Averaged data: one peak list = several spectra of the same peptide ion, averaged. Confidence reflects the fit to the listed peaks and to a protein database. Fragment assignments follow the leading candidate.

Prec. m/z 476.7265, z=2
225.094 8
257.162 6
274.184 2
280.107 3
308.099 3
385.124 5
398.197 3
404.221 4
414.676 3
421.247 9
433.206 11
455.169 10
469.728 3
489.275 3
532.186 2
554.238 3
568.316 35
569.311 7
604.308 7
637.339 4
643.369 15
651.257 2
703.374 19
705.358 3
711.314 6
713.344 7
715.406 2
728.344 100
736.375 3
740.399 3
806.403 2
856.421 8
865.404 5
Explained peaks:
ion	m/z
y2	274.18
y3	421.25
y4	568.32
y5	728.34
y6	865.40
y6++	433.21
b2	225.09
b3	385.12
b4	532.19
y2-NH3	257.16
y3-NH3	404.22
y5-NH3	711.31
internal C[Carbamidomethyl]F-CO	280.11
internal C[Carbamidomethyl]F	308.10
internal C[Carbamidomethyl]FF	455.17
internal C[Carbamidomethyl]FFV	554.24
y4 M+1	569.31
Hits: {"SHC[Carbamidomethyl]FFVR": "99%"}
PTMs: carbamidomethylation on C3
Calculated monoisotopic mass: 951.4385 Da
Share of listed intensity explained: 72%
Order not fixed by the main ion series: V6-R7

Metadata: The sample was obtained from Zea mays. Fragmented by CID.